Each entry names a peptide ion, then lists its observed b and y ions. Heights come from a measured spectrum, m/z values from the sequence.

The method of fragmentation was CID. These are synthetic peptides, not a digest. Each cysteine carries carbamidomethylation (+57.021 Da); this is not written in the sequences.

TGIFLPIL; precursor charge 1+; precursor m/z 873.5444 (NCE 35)
> 272.160 3 (b3)
> 342.239 53 (y3)
> 419.229 19 (b4)
> 455.323 13 (y4)
> 532.313 100 (b5)
> 602.391 7 (y5)
> 629.366 16 (b6)
> 715.475 1 (y6)
> 742.450 51 (b7)

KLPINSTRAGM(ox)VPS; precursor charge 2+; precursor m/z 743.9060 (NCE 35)
> 242.186 4 (b2)
> 302.171 3 (y3)
> 452.323 3 (b4)
> 566.366 3 (b5)
> 577.265 3 (y6)
> 593.324 16 (b11^2)
> 623.316 90 (y12^2)
> 642.858 100 (b12^2)
> 653.398 4 (b6)
> 679.858 40 (y13^2)
> 691.385 25 (b13^2)
> 733.366 6 (y7)
> 834.414 9 (y8)
> 910.547 7 (b8)
> 921.446 18 (y9)
> 981.584 4 (b9)
> 1035.489 30 (y10)
> 1148.573 9 (y11)
> 1185.641 4 (b11)
> 1245.626 85 (y12)
> 1284.709 13 (b12)
> 1358.710 4 (y13)

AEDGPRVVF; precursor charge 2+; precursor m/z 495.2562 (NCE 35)
> 166.086 37 (y1)
> 201.087 22 (b2)
> 265.155 11 (y2)
> 316.114 10 (b3)
> 363.182 8 (b7^2)
> 364.223 3 (y3)
> 373.135 5 (b4)
> 395.216 6 (y7^2)
> 412.717 95 (b8^2)
> 459.738 3 (y8^2)
> 617.377 15 (y5)
> 626.289 11 (b6)
> 674.398 18 (y6)
> 725.358 27 (b7)
> 789.425 53 (y7)
> 824.426 100 (b8)

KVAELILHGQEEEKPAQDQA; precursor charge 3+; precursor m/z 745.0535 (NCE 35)
> 228.171 1 (b2)
> 299.208 1 (b3)
> 333.140 2 (y3)
> 428.250 3 (b4)
> 443.717 2 (y8^2)
> 452.784 7 (b8^2)
> 461.199 2 (y4)
> 481.295 4 (b9^2)
> 532.236 1 (y5)
> 541.334 5 (b5)
> 545.324 11 (b10^2)
> 572.759 2 (y10^2)
> 609.846 17 (b11^2)
> 629.289 28 (y6)
> 636.789 2 (y11^2)
> 654.419 8 (b6)
> 665.299 7 (y12^2)
> 674.367 19 (b12^2)
> 733.829 21 (y13^2)
> 757.384 8 (y7)
> 767.503 12 (b7)
> 790.371 10 (y14^2)
> 802.936 25 (b14^2)
> 846.913 11 (y15^2)
> 851.462 3 (b15^2)
> 886.427 15 (y8)
> 903.455 18 (y16^2)
> 904.561 16 (b8)
> 951.010 31 (b17^2)
> 961.583 4 (b9)
> 967.976 11 (y17^2)
> 1003.495 100 (y18^2)
> 1008.523 47 (b18^2)
> 1015.469 9 (y9)
> 1053.029 91 (y19^2)
> 1072.553 2 (b19^2)
> 1089.641 2 (b10)
> 1144.512 7 (y10)
> 1218.684 2 (b11)
> 1272.570 1 (y11)
> 1329.592 10 (y12)
> 1347.727 1 (b12)
> 1466.651 2 (y13)
> 1476.769 4 (b13)

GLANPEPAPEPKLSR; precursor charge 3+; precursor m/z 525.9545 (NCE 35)
> 171.113 3 (b2)
> 242.150 3 (b3)
> 356.193 10 (b4)
> 413.743 1 (y7^2)
> 497.788 8 (y9^2)
> 562.309 2 (y10^2)
> 610.835 100 (y11^2)
> 667.857 19 (y12^2)
> 703.375 10 (y13^2)

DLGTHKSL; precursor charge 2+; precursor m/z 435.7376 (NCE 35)
> 132.102 2 (y1)
> 219.134 12 (y2)
> 229.118 23 (b2)
> 242.648 3 (y4^2)
> 286.140 6 (b3)
> 293.171 3 (y5^2)
> 321.682 53 (y6^2)
> 347.229 19 (y3)
> 370.190 36 (b7^2)
> 378.224 100 (y7^2)
> 387.187 6 (b4)
> 484.288 18 (y4)
> 524.246 10 (b5)
> 585.336 9 (y5)
> 642.357 80 (y6)
> 652.341 26 (b6)
> 739.373 6 (b7)

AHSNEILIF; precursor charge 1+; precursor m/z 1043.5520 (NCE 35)
> 539.221 4 (b5)
> 634.381 3 (y5)
> 652.305 15 (b6)
> 748.424 3 (y6)
> 765.389 30 (b7)
> 878.473 100 (b8)

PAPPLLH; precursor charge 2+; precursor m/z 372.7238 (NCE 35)
> 156.077 9 (y1)
> 169.097 34 (b2)
> 288.679 100 (y5^2)
> 363.203 5 (b4)
> 479.298 6 (y4)
> 576.350 100 (y5)
> 589.371 11 (b6)
> 647.388 4 (y6)

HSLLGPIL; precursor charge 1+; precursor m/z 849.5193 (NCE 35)
> 338.182 7 (b3)
> 342.239 5 (y3)
> 399.260 6 (y4)
> 451.266 23 (b4)
> 508.288 24 (b5)
> 512.344 9 (y5)
> 605.341 9 (b6)
> 625.428 11 (y6)
> 712.460 4 (y7)
> 718.425 100 (b7)

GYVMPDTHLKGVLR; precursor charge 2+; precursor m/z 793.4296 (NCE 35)
> 288.203 2 (y2)
> 320.160 26 (b3)
> 387.271 4 (y3)
> 411.769 2 (y7^2)
> 444.293 15 (y4)
> 451.201 7 (b4)
> 462.293 18 (y8^2)
> 507.739 1 (b9^2)
> 519.806 2 (y9^2)
> 548.254 3 (b5)
> 568.333 74 (y10^2)
> 572.388 15 (y5)
> 600.298 1 (b11^2)
> 633.853 52 (y11^2)
> 649.832 3 (b12^2)
> 663.281 8 (b6)
> 683.387 23 (y12^2)
> 685.472 22 (y6)
> 706.374 6 (b13^2)
> 764.328 17 (b7)
> 822.531 10 (y7)
> 901.387 5 (b8)
> 923.578 25 (y8)
> 1014.471 10 (b9)
> 1038.605 6 (y9)
> 1135.658 100 (y10)
> 1142.566 10 (b10)
> 1199.588 2 (b11)
> 1266.699 12 (y11)
> 1298.656 5 (b12)
> 1411.740 7 (b13)